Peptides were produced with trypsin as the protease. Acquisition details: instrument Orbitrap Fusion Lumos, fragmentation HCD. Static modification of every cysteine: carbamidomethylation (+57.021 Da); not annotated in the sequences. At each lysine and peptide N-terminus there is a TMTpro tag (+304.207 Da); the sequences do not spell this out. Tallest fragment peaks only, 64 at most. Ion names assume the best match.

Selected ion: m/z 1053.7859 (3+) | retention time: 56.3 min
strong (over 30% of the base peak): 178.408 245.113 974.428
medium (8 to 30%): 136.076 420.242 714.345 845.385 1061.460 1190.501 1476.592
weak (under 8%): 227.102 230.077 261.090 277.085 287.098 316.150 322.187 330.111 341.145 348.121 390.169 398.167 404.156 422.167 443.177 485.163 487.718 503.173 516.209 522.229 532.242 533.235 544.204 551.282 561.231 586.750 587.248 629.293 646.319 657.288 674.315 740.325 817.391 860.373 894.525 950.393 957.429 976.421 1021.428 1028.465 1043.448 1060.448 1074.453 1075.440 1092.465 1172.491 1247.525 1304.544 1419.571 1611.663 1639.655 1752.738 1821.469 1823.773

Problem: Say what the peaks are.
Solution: immonium Y 136.076, y(2)-18 227.102, int GGD 230.077, y(2) 245.113, int ME 261.090, int M[+15.9949]E 277.085, int GGDG 287.098, y(3) 316.150, int MES-18 330.111, int PEN 341.145, int MES 348.121, int LM[+15.9949]E 390.169, int PENG 398.167, b(1) 420.242, b(2) 551.282, int PENGY 561.231, int PENGYL 674.315, b(3) 714.345, a(4) 817.391, b(4) 845.385, b(5) 974.428, b(6)-18 1043.448, b(6) 1061.460, y(10)-18 1092.465, b(7)-18 1172.491, b(7) 1190.501, b(8) 1247.525, b(9) 1304.544, b(10) 1419.571, b(11) 1476.592, a(12) 1611.663, b(12) 1639.655, b(13) 1752.738, b(14) 1823.773

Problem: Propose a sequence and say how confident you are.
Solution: DMYMESEGGDGYLAPENGYLM[+15.9949]EAAPE
Conf.: 99%
Other possibilities: none close

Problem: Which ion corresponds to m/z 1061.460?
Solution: Peak at m/z 1061.460, assigned b(6): the first 6 residues (DMYMES), charge 1+.